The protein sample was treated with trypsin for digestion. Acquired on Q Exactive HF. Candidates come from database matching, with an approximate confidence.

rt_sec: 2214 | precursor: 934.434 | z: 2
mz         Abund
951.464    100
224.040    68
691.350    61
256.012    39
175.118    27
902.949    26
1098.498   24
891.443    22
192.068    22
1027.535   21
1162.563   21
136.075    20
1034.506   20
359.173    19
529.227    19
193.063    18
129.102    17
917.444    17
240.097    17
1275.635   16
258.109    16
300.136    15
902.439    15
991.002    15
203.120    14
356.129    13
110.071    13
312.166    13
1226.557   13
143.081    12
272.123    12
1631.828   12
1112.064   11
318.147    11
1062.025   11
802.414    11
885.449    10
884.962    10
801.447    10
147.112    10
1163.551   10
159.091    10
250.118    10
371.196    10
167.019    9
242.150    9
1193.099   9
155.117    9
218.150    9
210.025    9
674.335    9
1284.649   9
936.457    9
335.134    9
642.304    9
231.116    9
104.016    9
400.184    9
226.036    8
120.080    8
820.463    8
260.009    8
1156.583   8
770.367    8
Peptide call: AAEQELQM(+15.99)PYPFNSAR, 0.99
Modifications: oxidation on M8
Molecular formula: C81H122N22O27S
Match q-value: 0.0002
Neutral mass: 1866.853 Da
Stretches of unproven order: P9-Y10, P11-A15
Fragment assignments: 120.080 is imm. F, 136.075 is imm. Y, 143.081 is b2, 175.118 is y1, 272.123 is b3, 359.173 is PFN internal, 400.184 is b4, 529.227 is b5, 642.304 is b6, 691.350 is y6, 770.367 is b7, 902.439 is precursor-CH4SO²⁺, 902.949 is precursor-CH4SO²⁺+i, 951.464 is y8, 1034.506 is y9-CH4SO, 1098.498 is y9, 1162.563 is y10-CH4SO, 1226.557 is y10